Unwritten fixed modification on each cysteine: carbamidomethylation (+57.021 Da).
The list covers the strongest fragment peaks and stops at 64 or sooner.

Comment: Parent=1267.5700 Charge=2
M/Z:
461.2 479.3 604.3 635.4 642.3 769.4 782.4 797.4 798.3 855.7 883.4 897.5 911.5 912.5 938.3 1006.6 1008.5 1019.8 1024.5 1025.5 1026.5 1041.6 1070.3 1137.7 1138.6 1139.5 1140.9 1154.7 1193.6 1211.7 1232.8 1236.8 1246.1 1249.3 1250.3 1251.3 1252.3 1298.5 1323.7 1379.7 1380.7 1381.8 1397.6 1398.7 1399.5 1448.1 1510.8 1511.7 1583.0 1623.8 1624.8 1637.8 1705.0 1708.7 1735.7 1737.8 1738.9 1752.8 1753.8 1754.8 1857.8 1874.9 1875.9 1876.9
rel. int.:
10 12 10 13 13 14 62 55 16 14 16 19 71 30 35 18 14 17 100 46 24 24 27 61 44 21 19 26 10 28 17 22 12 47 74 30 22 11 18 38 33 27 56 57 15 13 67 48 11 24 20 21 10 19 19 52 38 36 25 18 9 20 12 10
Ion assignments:
y6+: 782.4
y7+: 911.5
y7+ isotope: 912.5
y8+: 1008.5
b8-NH3+: 1024.5
b8-NH3+ isotope: 1025.5
b8+: 1041.6
y9+: 1137.7
y9+ isotope: 1138.6
y10+: 1250.3
y10+ isotope: 1251.3
b11-H2O+: 1379.7
b11-H2O+ isotope: 1380.7
b11+: 1397.6
b11+ isotope: 1398.7
b13+: 1623.8
b13+ isotope: 1624.8
b14-NH3+: 1735.7
b14+: 1752.8
b14+ isotope: 1753.8
Match: EQM(ox)KQHQDSRLEPEPHEEDR
ID confidence: 90%
Competing matches: nothing close
Modifications: oxidation on M3; Explained intensity: 48%; Bond coverage: 6 of 19

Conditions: The digesting enzyme was trypsin. Spectra from LTQ Orbitrap Velos. Expect fragment mass errors of up to 0.5 m/z.